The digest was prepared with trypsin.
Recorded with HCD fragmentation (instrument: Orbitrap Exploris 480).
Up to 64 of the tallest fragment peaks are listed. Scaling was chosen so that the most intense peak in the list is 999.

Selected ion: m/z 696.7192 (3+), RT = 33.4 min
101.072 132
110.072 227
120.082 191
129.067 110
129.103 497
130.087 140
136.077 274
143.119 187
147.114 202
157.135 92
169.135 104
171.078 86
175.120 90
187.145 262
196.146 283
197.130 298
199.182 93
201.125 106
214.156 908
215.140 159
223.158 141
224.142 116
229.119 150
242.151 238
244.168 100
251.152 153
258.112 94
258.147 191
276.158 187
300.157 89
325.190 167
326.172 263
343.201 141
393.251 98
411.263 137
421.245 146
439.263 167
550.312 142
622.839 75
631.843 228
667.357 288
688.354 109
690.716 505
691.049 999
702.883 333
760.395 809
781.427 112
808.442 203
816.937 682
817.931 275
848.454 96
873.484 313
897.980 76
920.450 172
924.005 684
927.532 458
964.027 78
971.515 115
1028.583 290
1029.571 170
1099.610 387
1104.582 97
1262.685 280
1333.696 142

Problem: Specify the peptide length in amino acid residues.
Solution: Residues: 19.

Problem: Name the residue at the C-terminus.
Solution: K = lysine.

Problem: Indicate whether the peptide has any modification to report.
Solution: No, nothing to report.

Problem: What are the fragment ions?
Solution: a_1 = 101.072; y_1-H2O = 129.103; y_1-NH3 = 130.087; Imm-Y = 136.077; y_1 = 147.114; internal-PV-CO = 169.135; internal-IT-CO = 187.145; internal-PV = 197.130; internal-LD-CO = 201.125; a_2 = 214.156; internal-IT = 215.140; b_2-H2O = 224.142; internal-LD = 229.119; b_2 = 242.151; internal-DAA = 258.112; y_2-H2O = 258.147; y_2 = 276.158; internal-LDA = 300.157; b_3-H2O = 325.190; b_3-NH3 = 326.172; b_3 = 343.201; b_4-NH3 = 439.263; y_10(2+) = 550.312; y_11-H2O(2+) = 622.839; y_11(2+) = 631.843; y_12(2+) = 667.357; precursor-H2O(3+) = 690.716; precursor-NH3(3+) = 691.049; y_13(2+) = 702.883; y_14(2+) = 760.395; y_15(2+) = 816.937; b_16-H2O(2+) = 848.454; y_16(2+) = 873.484; y_17(2+) = 924.005; y_8 = 927.532; b_18(2+) = 971.515; y_9 = 1028.583; y_10 = 1099.610; y_11 = 1262.685

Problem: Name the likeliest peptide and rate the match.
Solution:
#1 QITLLDAAYATPVREAVEK (confidence 0.99)

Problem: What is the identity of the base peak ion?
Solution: The peak at m/z 691.049 belongs to precursor-NH3(3+), i.e. the whole peptide after loss of ammonia.